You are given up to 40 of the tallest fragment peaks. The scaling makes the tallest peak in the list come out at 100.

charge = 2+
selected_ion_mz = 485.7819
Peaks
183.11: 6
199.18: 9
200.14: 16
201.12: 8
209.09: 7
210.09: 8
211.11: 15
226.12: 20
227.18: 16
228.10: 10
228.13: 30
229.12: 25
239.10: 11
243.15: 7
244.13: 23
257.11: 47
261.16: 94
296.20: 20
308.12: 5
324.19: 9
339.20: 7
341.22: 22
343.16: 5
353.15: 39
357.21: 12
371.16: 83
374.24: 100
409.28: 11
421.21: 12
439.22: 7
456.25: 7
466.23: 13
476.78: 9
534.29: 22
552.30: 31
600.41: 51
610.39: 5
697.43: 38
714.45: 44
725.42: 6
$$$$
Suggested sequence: [Formyl]-DLNLILNK
Confidence in the match: 85%
Not ruled out: none of these [15%]
Formula: C43H75N11O14 | Intensity explained: 76% | Cleavages seen: 4 of 7 | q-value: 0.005 | Protein's organism: Saccharomyces cerevisiae | Measured neutral mass: 969.549 Da | Stretches of unproven order: D1-L2, N7-K8
Fragment matches: {"199.18": "internal LI-CO", "200.14": "internal LN-CO", "227.18": "internal LI", "228.13": "internal LN", "229.12": "a2", "239.10": "b2-H2O", "243.15": "y2-H2O", "244.13": "y2-NH3", "257.11": "b2", "261.16": "y2", "341.22": "internal LNL", "343.16": "a3", "353.15": "b3-H2O", "357.21": "y3-NH3", "371.16": "b3", "374.24": "y3", "466.23": "b4-H2O", "476.78": "p-H2O++", "600.41": "y5", "697.43": "y6-NH3", "714.45": "y6"}

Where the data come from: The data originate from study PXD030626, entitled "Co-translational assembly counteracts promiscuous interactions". This one is from Saccharomyces cerevisiae. Digestion protease: trypsin. Analysis was carried out on Orbitrap Fusion Lumos. The software merged each recognised isotope cluster into one peak at charge 1.